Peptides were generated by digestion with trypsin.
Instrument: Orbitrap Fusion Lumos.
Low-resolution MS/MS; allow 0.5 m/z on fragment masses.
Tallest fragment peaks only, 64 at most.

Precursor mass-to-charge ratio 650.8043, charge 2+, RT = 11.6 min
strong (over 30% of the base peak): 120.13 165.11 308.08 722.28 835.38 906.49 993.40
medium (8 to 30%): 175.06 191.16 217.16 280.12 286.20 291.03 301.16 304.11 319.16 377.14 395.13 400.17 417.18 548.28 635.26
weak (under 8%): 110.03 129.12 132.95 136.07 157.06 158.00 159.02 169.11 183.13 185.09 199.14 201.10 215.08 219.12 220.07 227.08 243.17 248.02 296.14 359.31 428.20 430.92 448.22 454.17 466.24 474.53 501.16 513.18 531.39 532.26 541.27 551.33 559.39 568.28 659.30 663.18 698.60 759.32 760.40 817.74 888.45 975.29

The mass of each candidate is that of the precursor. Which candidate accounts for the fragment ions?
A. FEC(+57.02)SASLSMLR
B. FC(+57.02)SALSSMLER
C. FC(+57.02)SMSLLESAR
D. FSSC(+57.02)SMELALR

Option: B; peptide: FC(+57.02)SALSSMLER.

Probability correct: 99%
Fragment ions:
m/z 157.06: y1-H2O
m/z 175.06: y1
m/z 280.12: a2
m/z 286.20: y2-H2O
m/z 291.03: b2-NH3
m/z 304.11: y2
m/z 308.08: b2
m/z 377.14: b3-H2O
m/z 395.13: b3
m/z 400.17: y3-NH3
m/z 417.18: y3
m/z 448.22: b4-H2O
m/z 466.24: b4
m/z 548.28: y4
m/z 635.26: y5
m/z 722.28: y6
m/z 835.38: y7
m/z 888.45: y8-H2O
m/z 906.49: y8
m/z 993.40: y9